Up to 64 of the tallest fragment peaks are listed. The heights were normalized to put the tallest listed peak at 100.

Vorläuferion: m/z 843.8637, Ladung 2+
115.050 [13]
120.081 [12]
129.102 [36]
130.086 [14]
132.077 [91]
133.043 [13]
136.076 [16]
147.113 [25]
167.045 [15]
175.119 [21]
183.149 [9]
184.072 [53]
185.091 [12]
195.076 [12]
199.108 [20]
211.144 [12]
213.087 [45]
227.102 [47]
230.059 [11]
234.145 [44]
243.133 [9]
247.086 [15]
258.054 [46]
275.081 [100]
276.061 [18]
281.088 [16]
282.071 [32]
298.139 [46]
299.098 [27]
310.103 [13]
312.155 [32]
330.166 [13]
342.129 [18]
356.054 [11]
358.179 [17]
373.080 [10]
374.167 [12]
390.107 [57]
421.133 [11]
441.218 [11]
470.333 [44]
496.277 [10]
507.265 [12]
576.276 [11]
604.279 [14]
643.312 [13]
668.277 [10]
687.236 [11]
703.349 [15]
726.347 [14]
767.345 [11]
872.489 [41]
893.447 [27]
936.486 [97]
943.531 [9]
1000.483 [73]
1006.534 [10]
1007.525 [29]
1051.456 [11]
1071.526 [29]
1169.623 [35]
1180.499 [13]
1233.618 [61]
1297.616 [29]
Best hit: NC(cam)DPEAPLM(ox)M(ox)YVSK, firm, 99%
PTMs: carbamidomethylation on C2, oxidation on M9 and oxidation on M10
Intensity explained: 51%
Backbone bonds with an ion: 8 of 13
Measured neutral mass: 1685.713 Da
Order taken from the database: N1-C2, P4-E5, P7-M9, Y11-V12
What each peak is: 147.113 is y1, 234.145 is y2, 496.277 is y4, 643.312 is y5, 1000.483 is y8, 1071.526 is y9, 1297.616 is y11, 275.081 is b2, 390.107 is b3, 687.236 is b6, 129.102 is y1-H2O, 130.086 is y1-NH3, 726.347 is y6-CH4SO, 936.486 is y8-CH4SO, 1007.525 is y9-CH4SO, 1233.618 is y11-CH4SO, 258.054 is b2-NH3, 373.080 is b3-NH3, 247.086 is a2, 298.139 is PEA internal, 342.129 is DPE internal, 358.179 is PLM(ox) internal, 668.277 is PLM(ox)M(ox)Y internal, 767.345 is PLM(ox)M(ox)YV internal, 133.043 is imm C(cam), 136.076 is imm Y

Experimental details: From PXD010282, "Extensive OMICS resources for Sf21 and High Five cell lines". The study covers Spodoptera frugiperda and Trichoplusia ni. Experimental condition: strain: Sf21; material: cells; extract: tryptic peptides, high pH reversed-phase prefractionated; method: MaxQuant Andromeda peak list, HCD FTMS. Peptides were produced with trypsin as the protease. These are deconvoluted peaks, so an ion of higher charge, the precursor included, can appear at its 1+ m/z.